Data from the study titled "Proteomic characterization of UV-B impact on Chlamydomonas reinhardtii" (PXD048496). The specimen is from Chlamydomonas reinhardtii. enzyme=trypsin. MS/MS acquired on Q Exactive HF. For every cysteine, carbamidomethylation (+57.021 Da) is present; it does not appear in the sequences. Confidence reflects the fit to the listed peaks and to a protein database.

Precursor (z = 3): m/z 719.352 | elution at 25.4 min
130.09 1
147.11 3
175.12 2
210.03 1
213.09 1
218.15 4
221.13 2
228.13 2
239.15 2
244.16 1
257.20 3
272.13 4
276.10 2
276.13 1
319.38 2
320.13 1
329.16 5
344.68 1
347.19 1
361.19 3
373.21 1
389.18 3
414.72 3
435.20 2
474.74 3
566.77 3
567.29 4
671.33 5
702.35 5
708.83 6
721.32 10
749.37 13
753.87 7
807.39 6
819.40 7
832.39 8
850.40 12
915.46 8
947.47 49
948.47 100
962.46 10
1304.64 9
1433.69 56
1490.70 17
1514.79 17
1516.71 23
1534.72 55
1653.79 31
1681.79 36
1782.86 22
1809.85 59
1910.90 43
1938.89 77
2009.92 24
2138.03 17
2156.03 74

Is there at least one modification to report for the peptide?
No.

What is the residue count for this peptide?
Peptide length = 18 residues.

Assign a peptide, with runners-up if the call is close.
RDYPRPAFETAETFQEAK (confidence 99%)

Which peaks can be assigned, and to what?
147.11 [y1 +K], 218.15 [y2 +A], 347.19 [y3 +E], 272.13 [b2 +RD], 435.20 [b3 +Y], 344.68 [b5(2+) +PR], 566.77 [b9(2+)], 1304.64 [b11 +TA], 1433.69 [b12 +E], 1534.72 [b13 +T], 1681.79 [b14 +F], 1809.85 [b15 +Q], 1938.89 [b16 +E], 2009.92 [b17 +A], 130.09 [y1-NH3], 671.33 [b5-NH3], 708.83 [b12-NH3(2+)], 1516.71 [b13-H2O], 832.39 [b14-H2O(2+)], 1653.79 [a14], 1910.90 [a16], 2156.03 [precursor]

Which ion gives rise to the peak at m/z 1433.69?
You are looking at b12 at m/z 1433.69, which corresponds to the first 12 residues (RDYPRPAFETAE), charge 1+.

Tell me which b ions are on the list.
b2, b3, b5, b9, b11, b12, b13, b14, b15, b16 and b17.

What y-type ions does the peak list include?
y1, y2 and y3.